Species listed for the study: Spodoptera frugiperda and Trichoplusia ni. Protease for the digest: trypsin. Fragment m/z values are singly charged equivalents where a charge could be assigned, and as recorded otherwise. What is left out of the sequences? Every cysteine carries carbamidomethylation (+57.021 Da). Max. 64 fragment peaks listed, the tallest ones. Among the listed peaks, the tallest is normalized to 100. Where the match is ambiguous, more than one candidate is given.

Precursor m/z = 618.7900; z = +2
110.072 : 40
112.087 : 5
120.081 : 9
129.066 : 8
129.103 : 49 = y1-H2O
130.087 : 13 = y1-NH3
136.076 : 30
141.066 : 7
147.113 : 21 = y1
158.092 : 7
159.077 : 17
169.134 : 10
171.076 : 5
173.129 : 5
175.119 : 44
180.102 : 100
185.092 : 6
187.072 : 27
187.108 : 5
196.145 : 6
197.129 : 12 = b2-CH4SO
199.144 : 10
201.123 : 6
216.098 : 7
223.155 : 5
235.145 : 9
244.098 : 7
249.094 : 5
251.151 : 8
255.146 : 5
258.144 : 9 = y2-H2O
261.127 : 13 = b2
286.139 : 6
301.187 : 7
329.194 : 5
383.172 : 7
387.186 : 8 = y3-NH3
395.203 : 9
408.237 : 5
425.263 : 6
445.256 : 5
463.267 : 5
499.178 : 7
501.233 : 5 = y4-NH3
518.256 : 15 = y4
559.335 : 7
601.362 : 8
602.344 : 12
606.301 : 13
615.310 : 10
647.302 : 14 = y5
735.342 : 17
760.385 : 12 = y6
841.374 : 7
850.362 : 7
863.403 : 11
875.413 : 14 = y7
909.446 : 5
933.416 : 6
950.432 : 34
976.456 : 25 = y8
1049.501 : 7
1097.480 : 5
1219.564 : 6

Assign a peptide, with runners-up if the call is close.
IM[Oxidation]TDIENQEK
Confidence: 0.99
Not ruled out: none

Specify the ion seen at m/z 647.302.
Identity of m/z 647.302: y5 - the last 5 residues (ENQEK), charge 1+.